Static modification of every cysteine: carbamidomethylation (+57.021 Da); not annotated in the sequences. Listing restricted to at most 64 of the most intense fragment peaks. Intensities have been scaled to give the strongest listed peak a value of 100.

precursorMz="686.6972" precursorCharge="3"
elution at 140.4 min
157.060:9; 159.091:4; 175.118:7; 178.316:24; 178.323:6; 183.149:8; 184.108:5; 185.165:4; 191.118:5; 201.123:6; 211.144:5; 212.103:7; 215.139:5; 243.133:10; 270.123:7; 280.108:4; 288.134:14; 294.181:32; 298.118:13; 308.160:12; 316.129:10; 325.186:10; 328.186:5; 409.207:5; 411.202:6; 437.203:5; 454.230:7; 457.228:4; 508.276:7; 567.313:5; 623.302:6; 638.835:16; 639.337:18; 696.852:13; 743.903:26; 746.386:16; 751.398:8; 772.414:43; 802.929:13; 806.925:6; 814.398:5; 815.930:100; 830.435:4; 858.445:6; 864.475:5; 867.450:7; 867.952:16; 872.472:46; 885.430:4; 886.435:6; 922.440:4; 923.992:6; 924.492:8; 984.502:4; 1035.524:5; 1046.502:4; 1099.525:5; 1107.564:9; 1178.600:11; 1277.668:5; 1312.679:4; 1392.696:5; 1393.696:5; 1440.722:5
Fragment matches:
294.181 → y2
639.337 → y11^2+
746.386 → y13^2+
802.929 → y14^2+
696.852 → y12^2+
308.160 → b3-17
1178.600 → y10
325.186 → b3
1107.564 → y9
924.492 → y16^2+ iso1
751.398 → y6
454.230 → b4
867.450 → y15^2+
508.276 → y4
212.103 → b2
858.445 → y15-18^2+
923.992 → y16^2+
623.302 → y5
567.313 → b5
409.207 → y3
864.475 → y7
1393.696 → y12 iso1
437.203 → b4-17
1392.696 → y12
328.186 → internal-LVD
1277.668 → y11
184.108 → a2
457.228 → internal-ELVD
Peptide call: NPLELVDVADQLKDVDFK
Est. probability: 99%
Modifications: none
Explained intensity: 35%
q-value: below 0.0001
Observed mass: 2057.070 Da

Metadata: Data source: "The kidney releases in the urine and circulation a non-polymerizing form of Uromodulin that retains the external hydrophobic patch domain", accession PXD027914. Recorded for this sample: organism: Homo sapiens; method: Orbitrap Fusion Lumos, trypsin digest, EThcD. The proteins underwent trypsin digestion. Method used for fragmentation: HCD.